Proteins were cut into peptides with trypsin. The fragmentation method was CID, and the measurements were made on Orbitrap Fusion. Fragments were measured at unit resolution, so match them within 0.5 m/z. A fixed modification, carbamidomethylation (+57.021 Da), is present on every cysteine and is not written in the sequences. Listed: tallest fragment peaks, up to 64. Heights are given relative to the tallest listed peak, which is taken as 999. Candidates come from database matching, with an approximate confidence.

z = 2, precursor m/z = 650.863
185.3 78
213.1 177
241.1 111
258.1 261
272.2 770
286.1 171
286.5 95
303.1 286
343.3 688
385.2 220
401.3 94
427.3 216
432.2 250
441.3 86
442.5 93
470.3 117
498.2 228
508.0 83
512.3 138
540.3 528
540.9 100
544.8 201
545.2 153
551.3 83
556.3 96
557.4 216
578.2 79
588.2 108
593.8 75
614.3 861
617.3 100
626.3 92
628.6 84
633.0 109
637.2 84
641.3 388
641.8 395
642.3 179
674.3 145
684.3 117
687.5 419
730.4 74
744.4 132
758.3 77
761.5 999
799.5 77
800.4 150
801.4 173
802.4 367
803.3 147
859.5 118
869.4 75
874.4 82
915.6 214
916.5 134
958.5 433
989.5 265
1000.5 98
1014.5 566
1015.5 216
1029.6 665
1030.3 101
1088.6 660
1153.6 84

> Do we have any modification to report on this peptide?
No, none to report.

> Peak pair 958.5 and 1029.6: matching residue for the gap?
The distance between the peaks is 71.1, which fits the residue mass of alanine (A), 71.0.

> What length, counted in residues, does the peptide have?
Peptide length = 12 residues.

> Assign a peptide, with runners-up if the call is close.
1. IVVDLFGDVAPR (confidence 99%)

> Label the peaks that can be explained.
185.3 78 a2
213.1 177 b2
241.1 111 unassigned
258.1 261 unassigned
272.2 770 y2
286.1 171 unassigned
286.5 95 unassigned
303.1 286 unassigned
343.3 688 y3
385.2 220 unassigned
401.3 94 unassigned
427.3 216 b4
432.2 250 unassigned
441.3 86 unassigned
442.5 93 unassigned
470.3 117 unassigned
498.2 228 unassigned
508.0 83 unassigned
512.3 138 a5
540.3 528 b5
540.9 100 unassigned
544.8 201 y10^2
545.2 153 unassigned
551.3 83 unassigned
556.3 96 unassigned
557.4 216 y5
578.2 79 unassigned
588.2 108 unassigned
593.8 75 unassigned
614.3 861 y6
617.3 100 unassigned
626.3 92 unassigned
628.6 84 unassigned
633.0 109 unassigned
637.2 84 unassigned
641.3 388 unassigned
641.8 395 precursor-H2O^2
642.3 179 unassigned
674.3 145 unassigned
684.3 117 unassigned
687.5 419 b6
730.4 74 unassigned
744.4 132 b7 or y7-NH3
758.3 77 unassigned
761.5 999 y7
799.5 77 unassigned
800.4 150 unassigned
801.4 173 unassigned
802.4 367 unassigned
803.3 147 unassigned
859.5 118 b8
869.4 75 unassigned
874.4 82 y8
915.6 214 unassigned
916.5 134 unassigned
958.5 433 b9
989.5 265 y9
1000.5 98 unassigned
1014.5 566 unassigned
1015.5 216 unassigned
1029.6 665 b10
1030.3 101 unassigned
1088.6 660 y10
1153.6 84 unassigned

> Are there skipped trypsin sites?
Zero missed sites.

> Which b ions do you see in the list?
b2, b4, b5, b6, b8, b9 and b10.

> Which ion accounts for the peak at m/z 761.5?
The ion y7 accounts for m/z 761.5: the last 7 residues (FGDVAPR), charge 1+.

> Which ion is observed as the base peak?
m/z 761.5 is assigned as y7, that is, the last 7 residues (FGDVAPR), charge 1+.